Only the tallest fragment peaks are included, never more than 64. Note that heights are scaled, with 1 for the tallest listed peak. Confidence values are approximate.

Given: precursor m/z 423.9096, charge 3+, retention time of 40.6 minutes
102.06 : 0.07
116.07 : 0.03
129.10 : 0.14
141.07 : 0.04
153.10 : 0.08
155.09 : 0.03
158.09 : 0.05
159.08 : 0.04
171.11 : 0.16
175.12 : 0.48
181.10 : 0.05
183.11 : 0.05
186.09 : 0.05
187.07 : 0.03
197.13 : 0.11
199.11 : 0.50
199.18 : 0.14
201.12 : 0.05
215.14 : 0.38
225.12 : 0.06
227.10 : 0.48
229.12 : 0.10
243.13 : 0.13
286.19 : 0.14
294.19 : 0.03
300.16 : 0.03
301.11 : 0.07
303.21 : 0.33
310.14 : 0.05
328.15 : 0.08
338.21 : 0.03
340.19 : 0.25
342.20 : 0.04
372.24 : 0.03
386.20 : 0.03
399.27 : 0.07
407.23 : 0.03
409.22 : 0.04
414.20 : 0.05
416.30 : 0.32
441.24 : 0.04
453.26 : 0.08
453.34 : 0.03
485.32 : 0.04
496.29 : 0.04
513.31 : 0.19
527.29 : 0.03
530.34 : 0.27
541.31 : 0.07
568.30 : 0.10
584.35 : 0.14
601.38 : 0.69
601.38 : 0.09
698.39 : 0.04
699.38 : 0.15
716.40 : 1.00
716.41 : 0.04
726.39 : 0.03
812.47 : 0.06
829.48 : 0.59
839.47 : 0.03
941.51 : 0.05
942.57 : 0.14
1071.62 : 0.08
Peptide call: TPELLDANIKR
Confidence: 0.99
Modifications: none
Calculated mass: 1268.7089 Da
Matched intensity: 67%
Source protein: Methionine synthase II (Cobalamin-independent) (Cgl2129, Q8NNQ9)
Observed mass: 1268.707 Da
Order not fixed by the main ion series: T1-P2
Annotated peaks: 829.48 -> y7; 199.11 -> b2; 175.12 -> y1; 227.10 -> int PE; 215.14 -> int EL-CO; 303.21 -> y2; 416.30 -> y3; 530.34 -> y4; 340.19 -> int PEL; 513.31 -> y4-NH3; 171.11 -> a2; 699.38 -> y6-NH3; 584.35 -> y5-NH3; 942.57 -> y8; 286.19 -> y2-NH3; 243.13 -> int EL; 568.30 -> int PELLD; 229.12 -> int LD; 601.38 -> y5; 328.15 -> b3; 1071.62 -> y9; 102.06 -> immonium E; 301.11 -> int DAN; 399.27 -> y3-NH3; 812.47 -> y7-NH3; 225.12 -> int EL-H2O; 181.10 -> b2-H2O; 186.09 -> int AN; 414.20 -> int LDAN; 158.09 -> y1-NH3; 201.12 -> int LD-CO; 310.14 -> b3-H2O; 716.41 -> y6; 441.24 -> b4; 342.20 -> int LLD; 698.39 -> y6-H2O; 300.16 -> a3

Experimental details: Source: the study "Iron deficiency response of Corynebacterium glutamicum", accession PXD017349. Derived from Corynebacterium glutamicum ATCC 13032. The study examines how the soil bacterium Corynebacterium glutamicum adjusts its proteome to iron limitation during growth in glucose minimal medium. Wild-type cells were grown with regular (36 µM) or low (1 µM) iron in biological triplicates, with technical replicates, and harvested in late exponential phase. They were analysed by shotgun nanoLC-MS/MS and SWATH-MS quantification. Sample details: strain: ATCC 13032; genotype: wild type; material: cells; medium: glucose minimal medium; time: late exponential phase; treatment: regular iron; dose: 36 µM iron. The proteins underwent trypsin digestion. MS instrument: TripleTOF 6600.